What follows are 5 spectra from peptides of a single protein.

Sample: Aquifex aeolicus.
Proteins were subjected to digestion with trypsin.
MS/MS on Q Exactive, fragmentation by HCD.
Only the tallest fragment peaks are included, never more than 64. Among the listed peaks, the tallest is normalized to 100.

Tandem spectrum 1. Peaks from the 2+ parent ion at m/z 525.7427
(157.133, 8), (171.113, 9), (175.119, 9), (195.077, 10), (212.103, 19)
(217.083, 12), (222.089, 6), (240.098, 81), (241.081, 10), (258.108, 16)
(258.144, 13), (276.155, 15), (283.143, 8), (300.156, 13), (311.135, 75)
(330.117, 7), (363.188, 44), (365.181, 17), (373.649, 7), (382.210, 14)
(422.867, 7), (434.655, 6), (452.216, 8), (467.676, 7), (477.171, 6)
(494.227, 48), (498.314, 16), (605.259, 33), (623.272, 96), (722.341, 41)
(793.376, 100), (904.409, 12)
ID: EQAVEMSEK
Estimated confidence: almost certain
Explained peaks: 171.113 is int(AV), 217.083 is int(SE), 240.098 is b2-H2O, 241.081 is b2-NH3, 258.108 is b2, 258.144 is y2-H2O, 276.155 is y2, 300.156 is int(AVE), 311.135 is b3-H2O, 363.188 is y3, 452.216 is y8-H2O^2+, 494.227 is y4, 605.259 is y5-H2O, 623.272 is y5, 722.341 is y6, 793.376 is y7, 904.409 is y8-NH3

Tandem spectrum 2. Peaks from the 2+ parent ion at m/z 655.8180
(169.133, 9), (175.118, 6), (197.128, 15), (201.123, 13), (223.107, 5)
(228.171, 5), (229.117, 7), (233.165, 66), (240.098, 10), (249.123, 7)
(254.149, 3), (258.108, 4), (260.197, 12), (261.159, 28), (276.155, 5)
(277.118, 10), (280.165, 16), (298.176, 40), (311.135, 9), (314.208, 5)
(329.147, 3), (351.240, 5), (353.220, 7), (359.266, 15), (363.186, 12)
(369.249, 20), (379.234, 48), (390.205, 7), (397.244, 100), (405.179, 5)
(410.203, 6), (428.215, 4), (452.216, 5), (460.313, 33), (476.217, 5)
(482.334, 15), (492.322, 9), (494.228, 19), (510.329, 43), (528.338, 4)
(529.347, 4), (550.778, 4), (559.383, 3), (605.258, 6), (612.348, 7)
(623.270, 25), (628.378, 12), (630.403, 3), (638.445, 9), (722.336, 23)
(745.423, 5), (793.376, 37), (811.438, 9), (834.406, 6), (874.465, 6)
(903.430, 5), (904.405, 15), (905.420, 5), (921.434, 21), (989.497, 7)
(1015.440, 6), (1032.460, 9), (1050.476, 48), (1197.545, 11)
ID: LFEQAVEMSEK
Estimated confidence: almost certain
Explained peaks: 233.165 is a2, 261.159 is b2, 276.155 is y2, 311.135 is int(EQA-H2O), 329.147 is int(EQA), 363.186 is y3, 390.205 is b3, 405.179 is int(FEQ), 428.215 is int(EQAV), 452.216 is y8-H2O^2+, 476.217 is y4-H2O, 494.228 is y4, 605.258 is y5-H2O, 623.270 is y5, 722.336 is y6, 793.376 is y7, 903.430 is y8-H2O, 904.405 is y8-NH3, 921.434 is y8, 1032.460 is y9-H2O, 1050.476 is y9, 1197.545 is y10

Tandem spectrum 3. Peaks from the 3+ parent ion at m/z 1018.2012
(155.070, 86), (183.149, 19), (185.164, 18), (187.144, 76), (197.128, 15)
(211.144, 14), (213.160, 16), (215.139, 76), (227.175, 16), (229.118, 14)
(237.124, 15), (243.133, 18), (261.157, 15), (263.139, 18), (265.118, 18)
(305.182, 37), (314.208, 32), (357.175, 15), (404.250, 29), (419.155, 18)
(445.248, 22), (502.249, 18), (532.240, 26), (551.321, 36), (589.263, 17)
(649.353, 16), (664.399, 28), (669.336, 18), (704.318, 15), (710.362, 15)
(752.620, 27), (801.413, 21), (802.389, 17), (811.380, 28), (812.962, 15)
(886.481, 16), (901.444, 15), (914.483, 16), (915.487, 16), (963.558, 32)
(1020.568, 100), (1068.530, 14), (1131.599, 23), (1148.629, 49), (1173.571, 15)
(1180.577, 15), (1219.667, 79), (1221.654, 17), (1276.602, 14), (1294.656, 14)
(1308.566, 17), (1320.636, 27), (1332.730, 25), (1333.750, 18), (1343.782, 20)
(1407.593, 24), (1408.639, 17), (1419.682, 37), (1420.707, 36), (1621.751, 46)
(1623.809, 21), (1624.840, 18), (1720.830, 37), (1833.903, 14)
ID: TIVMLEDAYHFVSDVIAQGGEILFVGTK
Estimated confidence: highly likely
Explained peaks: 185.164 is int(IV-CO), 187.144 is a2, 197.128 is b2-H2O, 213.160 is int(IV), 215.139 is b2, 227.175 is int(IL), 243.133 is int(LE), 261.157 is int(LF), 305.182 is y3, 314.208 is b3, 357.175 is int(GGEI), 404.250 is y4, 445.248 is b4, 551.321 is y5, 664.399 is y6, 710.362 is b12^2+, 802.389 is b7, 811.380 is b14^2+, 963.558 is y9, 1020.568 is y10, 1131.599 is y11-NH3, 1148.629 is y11, 1173.571 is b10, 1219.667 is y12, 1320.636 is b11, 1332.730 is y13, 1419.682 is b12, 1621.751 is b14, 1720.830 is b15, 1833.903 is b16

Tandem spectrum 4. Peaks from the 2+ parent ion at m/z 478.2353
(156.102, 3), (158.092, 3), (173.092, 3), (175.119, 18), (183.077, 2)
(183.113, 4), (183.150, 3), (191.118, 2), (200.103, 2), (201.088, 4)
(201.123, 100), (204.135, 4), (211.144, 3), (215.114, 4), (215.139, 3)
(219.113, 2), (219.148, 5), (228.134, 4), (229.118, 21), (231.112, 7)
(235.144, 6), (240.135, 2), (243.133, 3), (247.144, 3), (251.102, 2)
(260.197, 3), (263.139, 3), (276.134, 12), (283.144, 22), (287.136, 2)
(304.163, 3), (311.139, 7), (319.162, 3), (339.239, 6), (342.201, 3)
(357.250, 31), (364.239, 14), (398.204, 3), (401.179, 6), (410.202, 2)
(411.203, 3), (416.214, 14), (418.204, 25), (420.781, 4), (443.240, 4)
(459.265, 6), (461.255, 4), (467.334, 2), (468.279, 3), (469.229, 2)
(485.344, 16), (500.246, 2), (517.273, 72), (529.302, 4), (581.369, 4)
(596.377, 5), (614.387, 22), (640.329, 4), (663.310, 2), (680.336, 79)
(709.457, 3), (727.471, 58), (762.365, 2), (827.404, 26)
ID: GAFYVNER
Estimated confidence: almost certain
Explained peaks: 158.092 is y1-NH3, 175.119 is y1, 276.134 is b3, 287.136 is y2-NH3, 304.163 is y2, 401.179 is y3-NH3, 418.204 is y3, 469.229 is precursor-H2O^2+, 500.246 is y4-NH3, 517.273 is y4, 663.310 is y5-NH3, 680.336 is y5, 827.404 is y6

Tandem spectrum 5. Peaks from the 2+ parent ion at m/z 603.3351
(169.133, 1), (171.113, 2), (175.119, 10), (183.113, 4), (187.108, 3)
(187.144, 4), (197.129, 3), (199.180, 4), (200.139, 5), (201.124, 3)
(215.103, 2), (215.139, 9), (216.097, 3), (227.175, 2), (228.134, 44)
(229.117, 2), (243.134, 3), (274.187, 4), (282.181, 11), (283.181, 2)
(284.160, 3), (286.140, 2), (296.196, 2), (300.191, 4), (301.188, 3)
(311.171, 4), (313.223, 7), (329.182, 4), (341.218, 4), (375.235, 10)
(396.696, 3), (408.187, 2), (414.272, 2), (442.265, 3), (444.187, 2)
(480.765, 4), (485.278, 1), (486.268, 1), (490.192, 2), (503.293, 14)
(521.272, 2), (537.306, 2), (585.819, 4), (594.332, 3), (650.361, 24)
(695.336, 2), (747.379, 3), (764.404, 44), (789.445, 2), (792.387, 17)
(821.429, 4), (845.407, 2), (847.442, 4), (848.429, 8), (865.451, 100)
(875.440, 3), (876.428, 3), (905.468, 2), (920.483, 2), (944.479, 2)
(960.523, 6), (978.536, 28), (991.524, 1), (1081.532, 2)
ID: GGLLTNFQTVR
Estimated confidence: almost certain
Explained peaks: 171.113 is int(GL), 175.119 is y1, 183.113 is int(TV-H2O), 187.144 is int(LT-CO), 197.129 is int(LT-H2O), 199.180 is int(LL-CO), 200.139 is a3, 201.124 is int(TV), 215.139 is int(LT), 216.097 is int(TN), 227.175 is int(LL), 228.134 is b3, 274.187 is y2, 311.171 is int(LTN-H2O), 313.223 is a4, 329.182 is int(LTN), 341.218 is b4, 375.235 is y3, 414.272 is a5, 442.265 is b5, 480.765 is y8-H2O^2+, 485.278 is y4-H2O, 486.268 is y4-NH3, 503.293 is y4, 537.306 is y9-H2O^2+, 594.332 is precursor-H2O^2+, 650.361 is y5, 747.379 is y6-NH3, 764.404 is y6, 847.442 is y7-H2O, 848.429 is y7-NH3, 865.451 is y7, 960.523 is y8-H2O, 978.536 is y8

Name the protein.
Small ribosomal subunit protein uS2 (rpsB, O67809).

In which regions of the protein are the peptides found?
TIVMLEDAYHFVSDVIAQGGEILFVGTK (46-73), GAFYVNER (88-95), GGLLTNFQTVR (98-108), LFEQAVEMSEK (252-262), EQAVEMSEK (254-262).

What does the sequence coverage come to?
Coverage by residue: 58 of 274 (21%).